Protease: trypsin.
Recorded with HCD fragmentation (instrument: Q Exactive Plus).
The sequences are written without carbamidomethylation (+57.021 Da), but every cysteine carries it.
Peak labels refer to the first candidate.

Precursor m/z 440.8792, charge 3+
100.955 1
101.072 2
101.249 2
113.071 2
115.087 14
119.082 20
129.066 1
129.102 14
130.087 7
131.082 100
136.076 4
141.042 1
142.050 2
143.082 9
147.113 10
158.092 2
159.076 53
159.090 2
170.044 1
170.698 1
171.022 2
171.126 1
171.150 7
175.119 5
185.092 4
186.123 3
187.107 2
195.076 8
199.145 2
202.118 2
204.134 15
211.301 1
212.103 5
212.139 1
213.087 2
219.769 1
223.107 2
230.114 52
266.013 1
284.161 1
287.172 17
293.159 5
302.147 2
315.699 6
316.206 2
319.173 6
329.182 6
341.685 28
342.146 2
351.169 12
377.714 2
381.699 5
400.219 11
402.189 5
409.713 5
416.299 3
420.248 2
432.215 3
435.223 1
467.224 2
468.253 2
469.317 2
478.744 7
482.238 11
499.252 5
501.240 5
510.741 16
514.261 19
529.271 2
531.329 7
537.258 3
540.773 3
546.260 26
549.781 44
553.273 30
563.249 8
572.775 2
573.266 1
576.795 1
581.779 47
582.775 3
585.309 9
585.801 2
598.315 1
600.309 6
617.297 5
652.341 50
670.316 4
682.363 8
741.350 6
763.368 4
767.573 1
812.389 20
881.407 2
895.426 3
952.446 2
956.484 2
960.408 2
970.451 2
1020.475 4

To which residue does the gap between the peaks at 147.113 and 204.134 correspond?
gap=57.021; residue=glycine (G); residue mass=57.021

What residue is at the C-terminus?
That is lysine (K).

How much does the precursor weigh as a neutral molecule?
A neutral mass of 1319.616 Da follows from (m/z − 1.00728) × 3.

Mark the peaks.
mz,ion
115.087,int. AA-CO
129.102,y(1)-H2O
130.087,y(1)-NH3
131.082,a(2)
143.082,int. AA
147.113,y(1)
159.076,b(2)
185.092,int. PD-CO
186.123,y(2)-H2O
187.107,y(2)-NH3
202.118,a(3)
204.134,y(2)
212.103,b(3)-H2O
213.087,int. PD
230.114,b(3)
287.172,y(3)-CH4SO
351.169,y(3)
377.714,y(7)-CH4SO^2+
409.713,y(7)^2+
467.224,y(8)^2+
468.253,int. DRVP
478.744,y(9)-CH4SO^2+
499.252,y(5)-CH4SO
510.741,y(9)^2+
514.261,y(10)-CH4SO^2+
537.258,y(10)-H2O^2+
546.260,y(10)^2+
549.781,y(11)-CH4SO^2+
563.249,y(5)
572.775,y(11)-H2O^2+
573.266,y(11)-NH3^2+
581.779,y(11)^2+
598.315,y(6)-CH4SO
617.297,y(12)^2+
741.350,b(8)-NH3
952.446,b(10)-H2O
956.484,y(9)-CH4SO
970.451,b(10)
1020.475,y(9)

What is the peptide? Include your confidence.
SAAASDRVPDM[Oxidation]GK, confident, 99%

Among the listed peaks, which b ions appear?
b2, b3 and b10.

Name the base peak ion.
At m/z 131.082 the ion is a(2), which denotes the first 2 residues (SA), charge 1+, minus CO.

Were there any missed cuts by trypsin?
Total missed: 1 (after R7).